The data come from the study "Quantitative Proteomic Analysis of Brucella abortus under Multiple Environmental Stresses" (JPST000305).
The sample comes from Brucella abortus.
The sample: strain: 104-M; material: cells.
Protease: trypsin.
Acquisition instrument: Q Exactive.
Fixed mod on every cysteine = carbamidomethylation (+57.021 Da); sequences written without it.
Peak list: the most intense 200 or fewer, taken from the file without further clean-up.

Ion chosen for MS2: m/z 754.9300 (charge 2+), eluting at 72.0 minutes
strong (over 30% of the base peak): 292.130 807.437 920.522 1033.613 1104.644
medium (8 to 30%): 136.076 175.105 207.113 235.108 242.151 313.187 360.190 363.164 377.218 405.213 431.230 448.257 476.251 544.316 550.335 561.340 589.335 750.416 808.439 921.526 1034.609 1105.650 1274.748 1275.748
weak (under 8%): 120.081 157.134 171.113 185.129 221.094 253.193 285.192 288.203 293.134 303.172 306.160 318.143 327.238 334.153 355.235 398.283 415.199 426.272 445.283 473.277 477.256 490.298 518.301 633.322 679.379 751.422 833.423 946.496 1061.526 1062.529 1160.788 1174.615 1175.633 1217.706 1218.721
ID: AYGLAIIGAEYVLR - high
Modifications: none
Mass error: +3.7 ppm
Share of listed intensity explained: 85%
Backbone bonds with an ion: 10 of 13
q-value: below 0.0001
From protein: Ubiquinone biosynthesis O-methyltransferase (ubiG, Q2YLN5)
Peak assignments: 136.076 immonium Y, 157.134 internal LA-28, 171.113 internal GL, 185.129 internal LA, 207.113 a2, 221.094 internal YG, 235.108 b2, 242.151 internal GLA, 288.203 y2, 292.130 b3, 293.134 b3 M+1, 355.235 internal GLAI, 377.218 a4, 405.213 b4, 448.257 a5, 476.251 b5, 477.256 b5 M+1, 544.316 y10-17^2, 550.335 y4, 561.340 a6, 589.335 b6, 679.379 y5, 750.416 y6, 751.422 y6 M+1, 807.437 y7, 808.439 y7 M+1, 920.522 y8, 921.526 y8 M+1, 1033.613 y9, 1034.609 y9 M+1, 1104.644 y10, 1105.650 y10 M+1, 1274.748 y12, 1275.748 y12 M+1